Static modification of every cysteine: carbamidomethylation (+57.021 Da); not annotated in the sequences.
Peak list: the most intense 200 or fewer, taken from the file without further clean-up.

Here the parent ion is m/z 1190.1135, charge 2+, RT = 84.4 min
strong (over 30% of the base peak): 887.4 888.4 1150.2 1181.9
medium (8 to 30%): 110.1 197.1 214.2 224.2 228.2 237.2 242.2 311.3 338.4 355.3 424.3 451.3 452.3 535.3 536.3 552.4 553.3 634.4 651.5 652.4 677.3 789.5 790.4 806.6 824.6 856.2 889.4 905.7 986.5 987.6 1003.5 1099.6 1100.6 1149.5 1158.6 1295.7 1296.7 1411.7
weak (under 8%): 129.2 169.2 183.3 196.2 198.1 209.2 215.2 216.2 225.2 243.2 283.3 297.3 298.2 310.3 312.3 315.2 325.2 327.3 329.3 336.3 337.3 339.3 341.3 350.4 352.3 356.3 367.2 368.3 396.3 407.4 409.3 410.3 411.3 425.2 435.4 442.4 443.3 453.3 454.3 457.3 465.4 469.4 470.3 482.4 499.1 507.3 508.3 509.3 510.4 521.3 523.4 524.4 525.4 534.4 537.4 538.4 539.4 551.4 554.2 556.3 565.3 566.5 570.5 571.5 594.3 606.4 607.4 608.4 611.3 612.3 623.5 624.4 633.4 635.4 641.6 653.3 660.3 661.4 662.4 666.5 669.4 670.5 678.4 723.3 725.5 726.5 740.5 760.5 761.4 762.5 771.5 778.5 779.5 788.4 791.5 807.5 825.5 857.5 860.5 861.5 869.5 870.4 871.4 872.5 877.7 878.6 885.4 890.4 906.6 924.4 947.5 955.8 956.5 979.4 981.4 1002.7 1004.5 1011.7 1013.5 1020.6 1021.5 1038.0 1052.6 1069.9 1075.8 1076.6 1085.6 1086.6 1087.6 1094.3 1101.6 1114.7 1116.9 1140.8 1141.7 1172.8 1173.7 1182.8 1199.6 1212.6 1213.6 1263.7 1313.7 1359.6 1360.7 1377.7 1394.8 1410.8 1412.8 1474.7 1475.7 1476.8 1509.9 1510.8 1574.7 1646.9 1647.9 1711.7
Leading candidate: QLINTVHVDM(+15.99)LIVPLRDEEE
Confidence: high
Runners-up: n/a
PTMs: oxidation on M10
Calculated monoisotopic mass: 2378.2152 Da
Precursor mass error: -1.1 ppm
Intensity explained: 45%
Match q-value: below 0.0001
Precursor neutral mass: 2378.212 Da
Interpreted peaks: Imm-H 110.1, a2 214.2, b2-H2O 224.2, b2 242.2, a3 327.3, b3-H2O 337.3, b3-NH3 338.4, b3 355.3, b3 iso1 356.3, b4-H2O 451.3, b4-NH3 452.3, b4-NH3 iso1 453.3, b4 469.4, y4 521.3, b5-H2O 552.4, b5-NH3 553.3, b5-NH3 iso1 554.2, b5 570.5, b5 iso1 571.5, b6-H2O 651.5, y5-NH3 660.3, b6 669.4, b6 iso1 670.5, y5 677.3, y5 iso1 678.4, b7-H2O 788.4, b7-NH3 789.5, y6 790.4, y6 iso1 791.5, b7 806.6, b7 iso1 807.5, y14²⁺ 856.2, y7-NH3 870.4, y7-NH3 iso1 871.4, a8 877.7, y7 887.4, y7 iso1 888.4, b8 or y15²⁺ 905.7, y8 986.5, b9-H2O 1002.7, b9-NH3 1003.5, b9-NH3 iso1 1004.5, b9 1020.6, b9 iso1 1021.5, y9 1099.6, y9 iso1 1100.6, y10 1212.6, y10 iso1 1213.6, b11-NH3 1263.7, y11 1359.6

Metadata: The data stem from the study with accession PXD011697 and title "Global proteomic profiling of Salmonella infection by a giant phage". The proteins underwent trypsin digestion. Spectrometer: Orbitrap Fusion Lumos. Fragment tolerance: 0.5 m/z.